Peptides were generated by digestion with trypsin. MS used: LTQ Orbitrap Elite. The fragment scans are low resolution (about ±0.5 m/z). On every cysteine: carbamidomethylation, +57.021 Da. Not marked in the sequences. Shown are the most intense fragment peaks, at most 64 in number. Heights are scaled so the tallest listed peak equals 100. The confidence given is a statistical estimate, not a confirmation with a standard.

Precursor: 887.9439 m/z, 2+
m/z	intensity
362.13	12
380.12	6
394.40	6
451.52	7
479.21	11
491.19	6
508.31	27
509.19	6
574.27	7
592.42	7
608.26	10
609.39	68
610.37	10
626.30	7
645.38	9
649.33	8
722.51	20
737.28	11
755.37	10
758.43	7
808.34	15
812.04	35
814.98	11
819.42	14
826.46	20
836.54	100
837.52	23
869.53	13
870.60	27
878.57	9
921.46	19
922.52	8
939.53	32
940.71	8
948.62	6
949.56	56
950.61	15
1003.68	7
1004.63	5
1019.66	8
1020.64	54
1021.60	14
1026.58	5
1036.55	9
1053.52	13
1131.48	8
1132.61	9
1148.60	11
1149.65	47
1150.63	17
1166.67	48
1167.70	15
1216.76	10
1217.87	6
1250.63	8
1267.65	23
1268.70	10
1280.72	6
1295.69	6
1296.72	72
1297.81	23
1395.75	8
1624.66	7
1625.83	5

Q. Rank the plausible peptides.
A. YSEVFEAINITNNEK[Label:2H(4)] (confidence 99%)

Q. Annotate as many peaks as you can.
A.
- y7, 836.54
- y11, 1296.72
- y5, 609.39
- y8, 949.56
- y9, 1020.64
- b10, 1166.67
- y10, 1149.65
- b8, 939.53
- y4, 508.31
- y11+i, 1297.81
- b11, 1267.65
- y7+i, 837.52
- b7, 826.46
- y6, 722.51
- b8-H2O, 921.46
- y10+i, 1150.63
- y8+i, 950.61
- b10+i, 1167.70
- b7-H2O, 808.34
- y9+i, 1021.60
- y7-NH3, 819.42
- b9, 1053.52
- b3-H2O, 362.13
- b10-H2O, 1148.60
- b6-H2O, 737.28
- b4, 479.21
- b5-H2O, 608.26
- y5+i, 610.37
- b6, 755.37
- b11+i, 1268.70
- b9-NH3, 1036.55
- y10-NH3, 1132.61
- b8+i, 940.71
- b11-NH3, 1250.63
- y12, 1395.75
- b5, 626.30
- y5-NH3, 592.42
- y9-NH3, 1003.68
- y4+i, 509.19
- b3, 380.12
- y3, 394.40
- y9-NH3+i, 1004.63

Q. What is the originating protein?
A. Casein kinase II subunit alpha (CSNK2A1, P68400), residues 50 to 64 (not unique: other genes encoding it, 1).

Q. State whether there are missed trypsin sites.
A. No, none.

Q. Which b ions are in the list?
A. b3, b4, b5, b6, b7, b8, b9, b10 and b11.